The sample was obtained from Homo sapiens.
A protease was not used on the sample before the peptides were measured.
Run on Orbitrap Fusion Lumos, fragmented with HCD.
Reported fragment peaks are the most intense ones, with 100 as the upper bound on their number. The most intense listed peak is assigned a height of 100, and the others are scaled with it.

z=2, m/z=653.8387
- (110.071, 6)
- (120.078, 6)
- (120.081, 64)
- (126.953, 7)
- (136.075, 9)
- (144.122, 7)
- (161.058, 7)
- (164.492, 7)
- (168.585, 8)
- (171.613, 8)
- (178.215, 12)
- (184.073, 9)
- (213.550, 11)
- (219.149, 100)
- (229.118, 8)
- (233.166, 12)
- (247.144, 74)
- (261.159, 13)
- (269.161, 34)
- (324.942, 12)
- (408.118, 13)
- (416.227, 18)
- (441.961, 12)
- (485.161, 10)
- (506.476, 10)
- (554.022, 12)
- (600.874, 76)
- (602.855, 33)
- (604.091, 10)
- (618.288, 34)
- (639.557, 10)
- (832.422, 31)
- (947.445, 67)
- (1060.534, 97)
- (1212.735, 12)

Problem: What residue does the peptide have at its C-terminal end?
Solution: Leucine or isoleucine, symbol L/I.

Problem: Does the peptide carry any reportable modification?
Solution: No modifications to list.

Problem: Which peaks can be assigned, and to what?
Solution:
269.161	y2 +HL
416.227	y3 +F
618.288	y5 +SD
832.422	y7 +TI
947.445	y8 +D
1060.534	y9 +L
247.144	b2 +VF
219.149	a2
229.118	int LD
233.166	int FL-28
261.159	int FL
110.071	imm(H)
120.081	imm(F)

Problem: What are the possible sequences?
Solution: {"VFLDTISDFHL": "99%"}

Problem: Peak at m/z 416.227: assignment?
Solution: That's y3 at m/z 416.227, in other words the last 3 residues (FHL), charge 1+.